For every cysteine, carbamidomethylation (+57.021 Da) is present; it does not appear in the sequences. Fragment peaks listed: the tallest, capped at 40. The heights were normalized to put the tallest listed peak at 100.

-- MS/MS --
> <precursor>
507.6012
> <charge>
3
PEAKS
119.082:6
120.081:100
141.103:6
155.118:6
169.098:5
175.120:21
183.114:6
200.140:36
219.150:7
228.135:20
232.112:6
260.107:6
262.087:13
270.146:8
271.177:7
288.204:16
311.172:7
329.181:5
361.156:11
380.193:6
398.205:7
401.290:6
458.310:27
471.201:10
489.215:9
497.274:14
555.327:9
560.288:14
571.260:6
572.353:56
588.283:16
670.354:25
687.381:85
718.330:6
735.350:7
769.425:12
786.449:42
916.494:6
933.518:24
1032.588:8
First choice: NLTCVFVDNGLLR
Assignment confidence: very strong, 99%
Mods: only the fixed ones
Molecular formula: C66H109N19O20S
Monoisotopic mass: 1519.7817 Da
Bond coverage: 11 of 12
Stretches of unproven order: N1-L2
Matched peaks: {"imm(F)": 120.08, "y1": 175.12, "a2": 200.14, "b2": 228.14, "internal CV-CO": 232.11, "internal CV": 260.11, "internal TC": 262.09, "y2-NH3": 271.18, "y2": 288.20, "b3-H2O": 311.17, "b3": 329.18, "internal TCV": 361.16, "y3": 401.29, "y4": 458.31, "b4-H2O": 471.20, "b4": 489.22, "y5-NH3": 555.33, "a5": 560.29, "b5-NH3": 571.26, "y5": 572.35, "b5": 588.28, "y6-NH3": 670.35, "y6": 687.38, "b6-NH3": 718.33, "b6": 735.35, "y7-NH3": 769.43, "y7": 786.45, "y8-NH3": 916.49, "y8": 933.52, "y9": 1032.59}

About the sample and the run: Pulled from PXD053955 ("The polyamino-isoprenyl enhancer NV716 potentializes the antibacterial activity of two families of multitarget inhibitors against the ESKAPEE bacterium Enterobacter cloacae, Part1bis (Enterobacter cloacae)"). The material is from Enterobacter cloacae. Digestion enzyme: trypsin. The peptides were measured on Q Exactive Plus. Processing: isotope clusters collapsed and converted to charge 1; other peaks left as measured.